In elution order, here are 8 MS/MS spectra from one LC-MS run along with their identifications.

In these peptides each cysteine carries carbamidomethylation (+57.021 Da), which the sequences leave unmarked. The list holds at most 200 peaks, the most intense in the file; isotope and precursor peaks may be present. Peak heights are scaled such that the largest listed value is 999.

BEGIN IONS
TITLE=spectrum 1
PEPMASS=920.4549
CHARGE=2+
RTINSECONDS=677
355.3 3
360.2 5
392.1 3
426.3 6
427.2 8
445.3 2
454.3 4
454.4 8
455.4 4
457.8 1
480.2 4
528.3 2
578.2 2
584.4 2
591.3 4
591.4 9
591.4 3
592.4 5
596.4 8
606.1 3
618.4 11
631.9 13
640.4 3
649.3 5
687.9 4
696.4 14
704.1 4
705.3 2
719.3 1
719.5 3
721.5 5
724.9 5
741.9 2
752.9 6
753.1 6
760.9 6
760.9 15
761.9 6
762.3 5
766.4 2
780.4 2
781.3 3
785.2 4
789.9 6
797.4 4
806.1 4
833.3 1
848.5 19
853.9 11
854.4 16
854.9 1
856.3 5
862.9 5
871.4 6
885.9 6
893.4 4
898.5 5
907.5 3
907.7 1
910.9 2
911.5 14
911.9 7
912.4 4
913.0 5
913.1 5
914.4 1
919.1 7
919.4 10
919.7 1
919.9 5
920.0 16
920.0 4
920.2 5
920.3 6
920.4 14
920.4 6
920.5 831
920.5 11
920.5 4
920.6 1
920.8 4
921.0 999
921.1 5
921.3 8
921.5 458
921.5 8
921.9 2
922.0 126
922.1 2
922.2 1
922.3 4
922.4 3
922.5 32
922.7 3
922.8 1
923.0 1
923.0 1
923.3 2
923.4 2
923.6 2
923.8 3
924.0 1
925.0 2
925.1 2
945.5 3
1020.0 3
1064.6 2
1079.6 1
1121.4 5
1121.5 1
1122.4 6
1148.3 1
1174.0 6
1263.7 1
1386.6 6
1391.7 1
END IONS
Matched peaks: 578.2: y5; 649.3: y6; 762.3: y7; 1121.4: y10; 1386.6: y12; 355.3: b3; 454.4: b4; 591.4: b5; 719.5: b6; 848.5: b7; 631.9: b11++; 1391.7: b12; 696.4: b12++; 760.9: b13++; 853.9: b15++; 426.3: a4; 911.5: prec-H2O++
Candidate: RVVVHKETELAEEGED
Match probability: 0.99
Share of listed intensity explained: 5%
Protein: Band 4.1-like protein 2 (EPB41L2, O43491)

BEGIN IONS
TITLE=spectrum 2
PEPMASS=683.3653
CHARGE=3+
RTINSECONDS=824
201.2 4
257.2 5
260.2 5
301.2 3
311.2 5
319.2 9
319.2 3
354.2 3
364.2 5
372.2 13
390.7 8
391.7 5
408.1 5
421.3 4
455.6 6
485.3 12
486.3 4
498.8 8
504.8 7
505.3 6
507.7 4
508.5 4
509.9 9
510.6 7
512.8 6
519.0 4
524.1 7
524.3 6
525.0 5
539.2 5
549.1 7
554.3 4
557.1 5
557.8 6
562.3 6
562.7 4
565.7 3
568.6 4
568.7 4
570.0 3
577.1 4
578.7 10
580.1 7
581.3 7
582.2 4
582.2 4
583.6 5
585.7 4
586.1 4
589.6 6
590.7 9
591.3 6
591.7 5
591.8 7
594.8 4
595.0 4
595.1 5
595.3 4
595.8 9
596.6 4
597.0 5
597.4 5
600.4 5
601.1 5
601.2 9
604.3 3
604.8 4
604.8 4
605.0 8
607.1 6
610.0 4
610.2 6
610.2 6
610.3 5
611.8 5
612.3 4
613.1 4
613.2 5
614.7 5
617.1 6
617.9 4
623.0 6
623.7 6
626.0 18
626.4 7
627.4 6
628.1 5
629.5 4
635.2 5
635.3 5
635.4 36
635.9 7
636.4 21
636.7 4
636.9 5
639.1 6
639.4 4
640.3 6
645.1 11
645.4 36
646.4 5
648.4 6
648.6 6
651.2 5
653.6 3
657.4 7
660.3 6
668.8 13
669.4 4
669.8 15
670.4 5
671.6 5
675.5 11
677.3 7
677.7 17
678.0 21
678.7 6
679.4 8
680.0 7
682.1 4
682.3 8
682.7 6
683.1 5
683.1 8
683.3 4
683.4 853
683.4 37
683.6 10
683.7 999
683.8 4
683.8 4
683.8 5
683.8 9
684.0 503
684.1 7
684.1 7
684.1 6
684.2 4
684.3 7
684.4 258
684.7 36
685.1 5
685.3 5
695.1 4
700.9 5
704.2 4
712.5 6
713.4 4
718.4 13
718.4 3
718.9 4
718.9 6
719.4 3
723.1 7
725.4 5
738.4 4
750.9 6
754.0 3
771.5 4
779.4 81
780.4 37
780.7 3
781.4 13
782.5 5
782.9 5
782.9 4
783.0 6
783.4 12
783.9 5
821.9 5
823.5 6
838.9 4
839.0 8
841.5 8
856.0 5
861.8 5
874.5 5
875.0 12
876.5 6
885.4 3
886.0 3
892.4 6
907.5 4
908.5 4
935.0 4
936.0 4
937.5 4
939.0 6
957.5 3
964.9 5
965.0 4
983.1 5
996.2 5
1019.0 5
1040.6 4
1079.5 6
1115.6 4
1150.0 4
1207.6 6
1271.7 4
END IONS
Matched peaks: 319.2: y3; 779.4: y7; 907.5: y8; 504.8: y9++; 1079.5: y10; 1207.6: y11; 668.8: y12++; 839.0: y15++; 645.4: y18+++; 372.2: b4; 712.5: b7; 841.5: b8; 1040.6: b10; 635.4: b12++; 677.7: prec-H2O+++; 780.4: y7 13C
Candidate: DGKAIKVEQATKPSFESGR
Match probability: 0.99
Share of listed intensity explained: 7%
Protein: RNA-binding motif protein, X chromosome (RBMX, P38159)

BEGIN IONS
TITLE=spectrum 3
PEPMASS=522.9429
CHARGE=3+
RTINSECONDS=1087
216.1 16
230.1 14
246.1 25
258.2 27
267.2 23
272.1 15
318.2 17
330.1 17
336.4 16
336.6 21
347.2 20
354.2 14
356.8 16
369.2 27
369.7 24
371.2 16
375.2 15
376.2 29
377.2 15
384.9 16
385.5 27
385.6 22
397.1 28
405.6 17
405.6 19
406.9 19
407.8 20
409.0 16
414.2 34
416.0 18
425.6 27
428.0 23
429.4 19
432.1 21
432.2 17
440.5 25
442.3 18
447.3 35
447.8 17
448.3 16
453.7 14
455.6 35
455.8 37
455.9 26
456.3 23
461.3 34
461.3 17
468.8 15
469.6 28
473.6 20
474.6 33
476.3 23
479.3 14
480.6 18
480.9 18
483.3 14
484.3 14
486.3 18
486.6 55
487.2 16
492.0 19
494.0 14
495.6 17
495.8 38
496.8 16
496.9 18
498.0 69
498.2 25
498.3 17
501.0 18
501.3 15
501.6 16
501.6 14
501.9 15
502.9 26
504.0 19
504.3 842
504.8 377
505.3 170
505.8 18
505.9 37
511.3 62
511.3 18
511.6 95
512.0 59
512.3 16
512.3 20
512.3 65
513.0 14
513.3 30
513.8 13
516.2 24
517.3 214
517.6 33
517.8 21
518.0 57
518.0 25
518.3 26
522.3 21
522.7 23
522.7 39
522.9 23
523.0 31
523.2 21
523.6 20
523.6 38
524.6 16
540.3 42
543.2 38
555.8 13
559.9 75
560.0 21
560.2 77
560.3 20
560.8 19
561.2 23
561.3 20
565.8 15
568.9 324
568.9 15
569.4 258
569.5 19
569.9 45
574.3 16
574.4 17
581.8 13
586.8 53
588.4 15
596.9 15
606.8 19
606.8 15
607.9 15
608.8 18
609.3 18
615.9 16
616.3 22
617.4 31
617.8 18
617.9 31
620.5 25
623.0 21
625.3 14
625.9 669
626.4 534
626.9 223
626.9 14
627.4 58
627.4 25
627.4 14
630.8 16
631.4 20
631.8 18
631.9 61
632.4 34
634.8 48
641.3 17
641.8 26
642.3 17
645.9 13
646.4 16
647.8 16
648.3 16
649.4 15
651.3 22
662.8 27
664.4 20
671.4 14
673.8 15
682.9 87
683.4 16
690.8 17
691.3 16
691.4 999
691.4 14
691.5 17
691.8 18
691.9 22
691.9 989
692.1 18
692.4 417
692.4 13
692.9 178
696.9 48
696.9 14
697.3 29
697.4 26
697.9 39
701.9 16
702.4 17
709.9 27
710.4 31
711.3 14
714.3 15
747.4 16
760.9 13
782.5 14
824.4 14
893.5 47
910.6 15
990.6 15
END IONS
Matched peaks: 504.3: y10++; 568.9: y11++; 625.9: y12++; 691.4: y13++; 560.2: b5; 511.6: b10-NH3++ or y5-H2O; 517.3: prec-H2O+++
Candidate: GQMNEPPGARARVAL
Match probability: 0.99
Share of listed intensity explained: 30%
Protein: ATP synthase F(1) complex subunit beta, mitochondrial (ATP5F1B, P06576)

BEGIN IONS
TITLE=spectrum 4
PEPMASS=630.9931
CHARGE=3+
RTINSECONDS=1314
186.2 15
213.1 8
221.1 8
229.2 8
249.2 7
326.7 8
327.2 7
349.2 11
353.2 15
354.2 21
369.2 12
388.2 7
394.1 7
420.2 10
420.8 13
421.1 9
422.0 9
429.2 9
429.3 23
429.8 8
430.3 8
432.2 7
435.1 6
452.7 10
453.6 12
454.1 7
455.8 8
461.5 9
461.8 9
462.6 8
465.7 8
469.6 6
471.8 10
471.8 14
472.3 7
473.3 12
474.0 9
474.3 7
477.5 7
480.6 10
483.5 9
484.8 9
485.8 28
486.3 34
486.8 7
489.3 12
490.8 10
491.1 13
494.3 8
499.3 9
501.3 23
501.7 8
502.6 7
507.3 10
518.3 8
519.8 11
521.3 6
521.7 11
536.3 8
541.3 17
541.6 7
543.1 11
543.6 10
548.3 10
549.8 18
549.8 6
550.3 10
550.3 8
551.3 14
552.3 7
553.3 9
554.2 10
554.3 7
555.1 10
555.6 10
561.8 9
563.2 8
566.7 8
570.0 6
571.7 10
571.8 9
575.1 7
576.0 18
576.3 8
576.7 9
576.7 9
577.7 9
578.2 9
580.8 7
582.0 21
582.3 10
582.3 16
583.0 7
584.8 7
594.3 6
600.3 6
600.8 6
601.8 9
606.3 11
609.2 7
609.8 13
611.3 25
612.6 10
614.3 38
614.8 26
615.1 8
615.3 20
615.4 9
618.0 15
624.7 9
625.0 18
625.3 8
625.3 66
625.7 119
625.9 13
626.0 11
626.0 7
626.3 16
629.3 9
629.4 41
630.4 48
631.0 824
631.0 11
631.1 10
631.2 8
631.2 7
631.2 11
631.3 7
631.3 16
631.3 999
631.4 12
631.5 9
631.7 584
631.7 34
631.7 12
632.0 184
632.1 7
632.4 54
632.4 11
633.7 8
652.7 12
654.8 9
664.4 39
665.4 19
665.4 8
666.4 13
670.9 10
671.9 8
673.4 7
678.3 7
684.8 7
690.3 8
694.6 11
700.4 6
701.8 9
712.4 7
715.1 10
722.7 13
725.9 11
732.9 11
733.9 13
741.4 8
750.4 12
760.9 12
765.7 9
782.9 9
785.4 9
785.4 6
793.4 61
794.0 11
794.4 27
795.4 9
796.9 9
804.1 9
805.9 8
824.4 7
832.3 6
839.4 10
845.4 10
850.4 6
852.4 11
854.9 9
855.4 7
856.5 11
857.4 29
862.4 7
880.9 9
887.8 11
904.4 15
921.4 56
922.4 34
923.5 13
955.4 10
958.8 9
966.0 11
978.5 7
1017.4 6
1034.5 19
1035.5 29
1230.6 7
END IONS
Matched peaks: 551.3: y4; 664.4: y5; 793.4: y6; 921.4: y7; 1034.5: y8; 582.3: y9++; 760.9: y12++; 501.3: b4; 857.4: b7; 429.3: b7++; 549.8: b9++; 614.3: b10++; 670.9: b11++; 354.2: b3-H2O; 611.3: b5-H2O; 839.4: b7-H2O; 473.3: a4; 625.3: prec-H2O+++; 665.4: y5 13C; 922.4: y7 13C
Candidate: RTNEKVELQELNDRF
Match probability: 0.99
Share of listed intensity explained: 11%

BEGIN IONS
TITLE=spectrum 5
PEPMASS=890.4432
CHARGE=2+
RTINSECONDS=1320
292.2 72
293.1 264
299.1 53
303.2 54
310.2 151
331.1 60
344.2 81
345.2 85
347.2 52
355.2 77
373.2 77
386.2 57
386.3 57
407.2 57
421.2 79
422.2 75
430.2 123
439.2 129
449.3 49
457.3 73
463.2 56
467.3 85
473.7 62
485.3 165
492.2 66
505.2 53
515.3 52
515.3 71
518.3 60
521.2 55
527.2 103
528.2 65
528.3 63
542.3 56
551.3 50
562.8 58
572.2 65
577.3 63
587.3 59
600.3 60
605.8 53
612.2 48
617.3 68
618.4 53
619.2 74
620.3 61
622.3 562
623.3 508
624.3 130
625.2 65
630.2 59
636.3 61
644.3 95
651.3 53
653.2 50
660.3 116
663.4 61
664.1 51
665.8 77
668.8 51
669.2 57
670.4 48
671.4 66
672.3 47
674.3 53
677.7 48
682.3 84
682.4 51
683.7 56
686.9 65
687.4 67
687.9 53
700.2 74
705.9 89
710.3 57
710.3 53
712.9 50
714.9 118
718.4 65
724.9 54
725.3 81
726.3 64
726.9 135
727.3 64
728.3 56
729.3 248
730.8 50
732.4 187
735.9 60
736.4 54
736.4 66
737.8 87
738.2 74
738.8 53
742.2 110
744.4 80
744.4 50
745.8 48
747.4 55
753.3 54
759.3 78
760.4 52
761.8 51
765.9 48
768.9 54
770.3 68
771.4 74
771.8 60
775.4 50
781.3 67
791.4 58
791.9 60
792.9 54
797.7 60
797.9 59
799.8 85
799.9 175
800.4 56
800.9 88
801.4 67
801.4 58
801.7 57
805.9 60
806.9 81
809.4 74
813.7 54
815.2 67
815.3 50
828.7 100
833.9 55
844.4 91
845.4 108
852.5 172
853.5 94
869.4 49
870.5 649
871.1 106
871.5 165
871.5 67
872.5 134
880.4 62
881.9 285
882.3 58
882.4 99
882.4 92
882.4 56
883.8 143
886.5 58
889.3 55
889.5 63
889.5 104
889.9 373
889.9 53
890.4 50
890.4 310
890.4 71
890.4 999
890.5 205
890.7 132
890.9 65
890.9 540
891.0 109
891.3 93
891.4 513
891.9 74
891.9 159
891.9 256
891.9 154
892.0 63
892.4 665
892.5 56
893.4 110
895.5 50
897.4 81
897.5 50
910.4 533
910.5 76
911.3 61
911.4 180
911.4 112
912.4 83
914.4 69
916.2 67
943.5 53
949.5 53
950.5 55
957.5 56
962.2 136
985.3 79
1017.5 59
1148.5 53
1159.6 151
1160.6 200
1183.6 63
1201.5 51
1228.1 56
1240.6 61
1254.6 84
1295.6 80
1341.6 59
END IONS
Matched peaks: 310.2: y2; 439.2: y3; 910.4: y8; 1295.6: y12; 485.3: b5; 542.3: b6; 870.5: b9; 1183.6: b12; 1254.6: b13; 1341.6: b14; 355.2: b4-NH3; 467.3: b5-H2O; 653.2: b7-NH3; 852.5: b9-H2O; 344.2: a4; 457.3: a5
Candidate: AVNSIGKSLPSEASEQY
Match probability: 0.99
Share of listed intensity explained: 12%
Protein: Neuronal cell adhesion molecule (NRCAM, Q92823)

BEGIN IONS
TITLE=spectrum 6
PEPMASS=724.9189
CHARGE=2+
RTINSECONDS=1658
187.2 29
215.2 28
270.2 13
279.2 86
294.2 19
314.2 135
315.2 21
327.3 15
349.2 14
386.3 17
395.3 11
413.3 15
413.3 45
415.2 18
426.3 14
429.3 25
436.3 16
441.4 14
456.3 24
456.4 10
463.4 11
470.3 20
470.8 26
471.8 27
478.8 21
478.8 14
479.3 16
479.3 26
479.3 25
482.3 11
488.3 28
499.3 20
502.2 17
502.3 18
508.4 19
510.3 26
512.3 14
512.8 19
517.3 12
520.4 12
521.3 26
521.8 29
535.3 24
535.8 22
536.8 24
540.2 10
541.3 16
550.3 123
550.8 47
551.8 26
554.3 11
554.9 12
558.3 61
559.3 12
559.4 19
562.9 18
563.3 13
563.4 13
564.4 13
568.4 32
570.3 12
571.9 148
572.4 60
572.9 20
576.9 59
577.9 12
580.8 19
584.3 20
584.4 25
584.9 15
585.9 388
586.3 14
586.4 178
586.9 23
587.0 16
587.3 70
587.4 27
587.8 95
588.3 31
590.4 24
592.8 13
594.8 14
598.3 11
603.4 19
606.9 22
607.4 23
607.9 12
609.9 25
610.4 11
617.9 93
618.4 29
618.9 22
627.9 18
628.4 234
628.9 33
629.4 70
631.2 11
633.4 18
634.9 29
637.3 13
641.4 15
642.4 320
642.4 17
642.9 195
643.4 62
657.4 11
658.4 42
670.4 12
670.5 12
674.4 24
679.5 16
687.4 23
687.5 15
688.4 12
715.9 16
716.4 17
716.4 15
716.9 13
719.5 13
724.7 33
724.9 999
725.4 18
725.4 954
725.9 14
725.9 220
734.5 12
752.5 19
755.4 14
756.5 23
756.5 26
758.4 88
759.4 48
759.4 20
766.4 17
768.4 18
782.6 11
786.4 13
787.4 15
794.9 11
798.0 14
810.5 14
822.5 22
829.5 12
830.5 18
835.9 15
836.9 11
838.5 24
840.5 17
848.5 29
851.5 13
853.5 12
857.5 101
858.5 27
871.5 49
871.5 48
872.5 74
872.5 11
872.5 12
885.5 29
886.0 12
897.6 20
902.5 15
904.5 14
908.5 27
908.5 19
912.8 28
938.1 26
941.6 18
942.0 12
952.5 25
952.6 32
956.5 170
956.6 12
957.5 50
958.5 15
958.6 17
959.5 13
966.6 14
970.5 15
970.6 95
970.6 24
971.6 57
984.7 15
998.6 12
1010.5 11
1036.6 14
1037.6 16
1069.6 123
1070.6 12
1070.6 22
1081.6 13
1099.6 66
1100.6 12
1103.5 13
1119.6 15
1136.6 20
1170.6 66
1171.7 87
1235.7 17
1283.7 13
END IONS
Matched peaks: 279.2: y2; 479.3: y4; 908.5: y8; 1036.6: y9; 568.4: y10++; 617.9: y11++; 215.2: b2; 314.2: b3; 413.3: b4; 541.3: b5; 756.5: b7; 871.5: b8; 970.6: b9; 1099.6: b10; 550.3: b10++; 1170.6: b11; 585.9: b11++; 1283.7: b12; 642.4: b12++; 395.3: b4-H2O; 853.5: b8-H2O; 952.6: b9-H2O; 1081.6: b10-H2O; 187.2: a2; 1100.6: b10 13C
Candidate: TLVVKKSDVEAIF
Match probability: 0.99
Share of listed intensity explained: 20%

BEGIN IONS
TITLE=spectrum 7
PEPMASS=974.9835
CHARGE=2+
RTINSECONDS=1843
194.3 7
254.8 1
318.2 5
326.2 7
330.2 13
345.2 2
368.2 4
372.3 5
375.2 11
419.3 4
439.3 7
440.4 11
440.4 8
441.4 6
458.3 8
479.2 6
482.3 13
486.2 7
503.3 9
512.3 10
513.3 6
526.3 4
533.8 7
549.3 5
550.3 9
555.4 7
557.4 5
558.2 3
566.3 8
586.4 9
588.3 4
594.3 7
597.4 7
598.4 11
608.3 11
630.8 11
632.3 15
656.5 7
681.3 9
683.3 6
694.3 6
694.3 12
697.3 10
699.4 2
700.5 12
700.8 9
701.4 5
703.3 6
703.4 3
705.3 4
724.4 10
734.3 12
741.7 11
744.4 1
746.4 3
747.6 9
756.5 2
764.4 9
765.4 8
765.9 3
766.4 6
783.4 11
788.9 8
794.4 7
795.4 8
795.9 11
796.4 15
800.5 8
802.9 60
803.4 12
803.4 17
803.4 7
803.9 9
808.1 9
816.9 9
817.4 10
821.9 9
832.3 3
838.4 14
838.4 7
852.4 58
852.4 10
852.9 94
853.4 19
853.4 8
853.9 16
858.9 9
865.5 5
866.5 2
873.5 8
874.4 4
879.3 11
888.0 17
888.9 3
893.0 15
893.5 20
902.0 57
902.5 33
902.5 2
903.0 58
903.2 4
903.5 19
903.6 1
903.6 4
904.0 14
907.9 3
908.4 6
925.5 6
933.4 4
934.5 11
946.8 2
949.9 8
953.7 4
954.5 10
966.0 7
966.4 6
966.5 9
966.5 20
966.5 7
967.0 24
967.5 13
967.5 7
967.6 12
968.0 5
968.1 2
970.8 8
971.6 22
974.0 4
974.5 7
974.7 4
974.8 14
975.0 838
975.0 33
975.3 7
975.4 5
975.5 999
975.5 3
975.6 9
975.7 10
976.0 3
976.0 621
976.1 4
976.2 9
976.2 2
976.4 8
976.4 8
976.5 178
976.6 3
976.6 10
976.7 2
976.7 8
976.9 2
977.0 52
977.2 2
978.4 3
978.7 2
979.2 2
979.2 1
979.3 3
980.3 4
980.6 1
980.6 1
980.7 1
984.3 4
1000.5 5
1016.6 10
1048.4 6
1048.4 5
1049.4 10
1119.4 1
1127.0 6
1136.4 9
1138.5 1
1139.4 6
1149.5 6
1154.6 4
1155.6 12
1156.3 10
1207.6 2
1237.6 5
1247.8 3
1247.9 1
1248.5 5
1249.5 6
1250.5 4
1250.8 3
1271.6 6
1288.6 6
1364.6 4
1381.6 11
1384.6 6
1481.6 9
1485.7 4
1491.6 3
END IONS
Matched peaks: 345.2: y3; 458.3: y4; 586.4: y5; 800.5: y7; 1016.6: y9; 318.2: b3; 419.3: b4; 566.3: b5; 681.3: b6; 796.4: b7; 933.4: b8; 1048.4: b9; 1149.5: b10; 1248.5: b11; 1491.6: b13; 802.9: b14++; 852.4: b15++; 440.4: y4-H2O; 783.4: y7-NH3
Candidate: AFVTFDDHDTVDKIVVQ
Match probability: 0.99
Share of listed intensity explained: 6%
Protein: Heterogeneous nuclear ribonucleoprotein A3 (HNRNPA3, P51991)

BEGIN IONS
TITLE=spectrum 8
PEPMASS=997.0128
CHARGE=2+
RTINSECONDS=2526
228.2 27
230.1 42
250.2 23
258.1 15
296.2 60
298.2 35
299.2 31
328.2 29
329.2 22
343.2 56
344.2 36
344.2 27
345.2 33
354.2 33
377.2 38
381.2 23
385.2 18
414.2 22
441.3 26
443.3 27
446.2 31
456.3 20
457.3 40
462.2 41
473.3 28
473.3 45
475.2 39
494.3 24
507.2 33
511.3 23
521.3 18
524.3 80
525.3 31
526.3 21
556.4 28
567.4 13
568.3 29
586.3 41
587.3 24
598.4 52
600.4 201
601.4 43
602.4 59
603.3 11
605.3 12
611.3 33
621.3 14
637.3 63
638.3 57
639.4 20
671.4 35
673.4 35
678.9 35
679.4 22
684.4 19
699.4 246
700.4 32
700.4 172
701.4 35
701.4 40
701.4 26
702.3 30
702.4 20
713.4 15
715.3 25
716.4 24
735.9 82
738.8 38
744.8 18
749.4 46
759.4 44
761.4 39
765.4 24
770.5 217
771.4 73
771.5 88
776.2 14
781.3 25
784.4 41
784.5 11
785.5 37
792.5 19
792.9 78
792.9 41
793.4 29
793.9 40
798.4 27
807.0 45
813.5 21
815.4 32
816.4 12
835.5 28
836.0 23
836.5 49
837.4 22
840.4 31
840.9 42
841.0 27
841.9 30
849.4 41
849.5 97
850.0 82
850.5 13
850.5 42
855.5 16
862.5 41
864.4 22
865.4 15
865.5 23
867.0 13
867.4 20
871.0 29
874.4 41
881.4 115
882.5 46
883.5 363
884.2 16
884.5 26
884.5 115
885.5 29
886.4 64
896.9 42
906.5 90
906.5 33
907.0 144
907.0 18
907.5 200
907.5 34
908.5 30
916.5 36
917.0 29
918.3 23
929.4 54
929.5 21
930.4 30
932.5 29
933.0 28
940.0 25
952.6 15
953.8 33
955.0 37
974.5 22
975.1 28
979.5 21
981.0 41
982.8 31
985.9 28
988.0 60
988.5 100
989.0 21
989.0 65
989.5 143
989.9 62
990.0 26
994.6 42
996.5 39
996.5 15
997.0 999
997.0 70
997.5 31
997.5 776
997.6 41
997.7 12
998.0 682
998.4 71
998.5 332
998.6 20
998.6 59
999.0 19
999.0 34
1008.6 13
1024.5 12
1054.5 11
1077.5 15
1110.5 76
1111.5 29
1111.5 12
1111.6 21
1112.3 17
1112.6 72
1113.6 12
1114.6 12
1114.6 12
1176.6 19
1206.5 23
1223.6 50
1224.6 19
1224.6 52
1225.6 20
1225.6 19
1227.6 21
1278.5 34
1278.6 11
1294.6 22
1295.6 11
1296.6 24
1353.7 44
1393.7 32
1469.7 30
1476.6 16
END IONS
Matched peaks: 296.2: y2; 524.3: y4; 637.3: y5; 784.4: y6; 881.4: y7; 1110.5: y9; 1223.6: y10; 1294.6: y11; 1393.7: y12; 600.4: b6; 699.4: b7; 770.5: b8; 883.5: b9; 1112.6: b11; 1469.7: b14; 907.0: b17++; 507.2: y4-NH3; 864.4: y7-NH3; 1206.5: y10-NH3; 354.2: b4-H2O; 865.5: b9-H2O; 671.4: a7; 988.0: prec-H2O++; 525.3: y4 13C; 601.4: b6 13C; 700.4: b7 13C; 771.4: b8 13C; 882.5: y7 13C; 1111.5: y9 13C; 1113.6: b11 13C; 1224.6: y10 13C; 1295.6: y11 13C
Candidate: SGKVDIVAINDPFIDLNY
Match probability: 0.99
Share of listed intensity explained: 22%
Protein: Glyceraldehyde-3-phosphate dehydrogenase (GAPDH, P04406)

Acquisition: Species: Homo sapiens. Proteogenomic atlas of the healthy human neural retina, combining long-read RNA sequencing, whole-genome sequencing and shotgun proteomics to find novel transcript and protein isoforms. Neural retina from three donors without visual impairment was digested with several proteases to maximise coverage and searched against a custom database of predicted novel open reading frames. For digestion, chymotrypsin was used. Note that the instrument was timsTOF Pro 2. Fragment m/z values are accurate only to about 0.5.